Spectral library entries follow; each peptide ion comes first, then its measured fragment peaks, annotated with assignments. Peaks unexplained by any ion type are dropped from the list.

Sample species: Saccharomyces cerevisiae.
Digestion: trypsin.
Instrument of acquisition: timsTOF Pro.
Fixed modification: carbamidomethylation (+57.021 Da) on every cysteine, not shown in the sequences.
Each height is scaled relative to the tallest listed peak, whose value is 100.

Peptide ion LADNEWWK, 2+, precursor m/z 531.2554
> (300.155 3) <b3>
> (333.191 18) <y2>
> (359.118 12) <internal-DNE>
> (519.271 24) <y3>
> (526.211 3) <b5-NH3>
> (543.241 10) <b5>
> (545.197 6) <internal-DNEW>
> (648.312 14) <y4>
> (712.293 3) <b6-NH3>
> (729.317 9) <b6>
> (762.355 35) <y5>
> (859.371 2) <y6-H2O>
> (860.348 6) <y6-NH3>
> (877.378 100) <y6>
> (948.419 68) <y7>
> (1061.505 13) <precursor>
Estimated confidence: confident

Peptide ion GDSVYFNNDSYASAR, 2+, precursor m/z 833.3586
> (260.092 21) <b3>
> (332.158 11) <internal-SVY-H2O>
> (333.187 57) <y3>
> (341.144 61) <b4-H2O>
> (350.171 11) <internal-SVY>
> (359.156 37) <b4>
> (404.221 15) <y4>
> (494.223 19) <a5>
> (504.210 47) <b5-H2O>
> (522.214 100) <b5>
> (572.755 12) <y10 2+>
> (641.294 27) <a6>
> (645.782 10) <y11-NH3 2+>
> (651.267 14) <b6-H2O>
> (654.324 14) <y6>
> (669.286 71) <b6>
> (747.336 25) <y13 2+>
> (769.345 46) <y7>
> (824.364 12) <precursor-H2O 2+>
> (997.428 79) <y9>
> (1144.502 48) <y10>
> (1307.556 87) <y11>
> (1406.631 30) <y12>
Estimated confidence: confident

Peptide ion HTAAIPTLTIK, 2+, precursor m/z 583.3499
> (239.111 7) <b2>
> (260.197 8) <y2>
> (337.690 2) <b7-H2O 2+>
> (346.683 2) <b7 2+>
> (361.242 4) <y3>
> (363.178 3) <b4-H2O>
> (381.187 7) <b4>
> (413.240 3) <internal-PTLT>
> (474.326 2) <y4>
> (476.263 3) <b5-H2O>
> (494.272 6) <b5>
> (672.423 26) <y6>
> (674.359 4) <b7-H2O>
> (692.367 3) <b7>
> (787.441 9) <b8-H2O>
> (805.455 2) <b8>
> (856.548 3) <y8>
> (906.504 2) <b9>
> (927.585 8) <y9>
> (1028.630 2) <y10>
> (1165.692 100) <precursor>
Estimated confidence: confident